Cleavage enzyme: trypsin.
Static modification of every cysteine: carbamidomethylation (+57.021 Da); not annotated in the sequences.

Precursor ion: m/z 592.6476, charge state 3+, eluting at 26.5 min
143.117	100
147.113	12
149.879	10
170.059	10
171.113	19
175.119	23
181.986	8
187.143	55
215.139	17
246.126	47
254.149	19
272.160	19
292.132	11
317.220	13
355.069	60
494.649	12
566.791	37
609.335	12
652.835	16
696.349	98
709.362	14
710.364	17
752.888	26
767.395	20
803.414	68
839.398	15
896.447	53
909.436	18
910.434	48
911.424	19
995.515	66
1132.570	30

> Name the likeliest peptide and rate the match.
GITISTAHVEYETAKR
Match confidence: very strong

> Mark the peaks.
| m/z | ion |
|---|---|
| 175.119 | y(1) |
| 896.447 | y(7) |
| 995.515 | y(8) |
| 1132.570 | y(9) |
| 566.791 | y(9)(2+) |
| 652.835 | y(11)(2+) |
| 696.349 | y(12)(2+) |
| 752.888 | y(13)(2+) |
| 803.414 | y(14)(2+) |
| 171.113 | b(2) |
| 272.160 | b(3) |
| 254.149 | b(3)-H2O |
| 143.117 | a(2) |
| 187.143 | int. IT-CO |
| 215.139 | int. IT |

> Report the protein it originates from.
Elongation factor Tu, mitochondrial (TUF1, P02992), residues 96 to 111.

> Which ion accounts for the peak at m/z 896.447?
m/z 896.447 represents y(7), namely the last 7 residues (EYETAKR), charge 1+.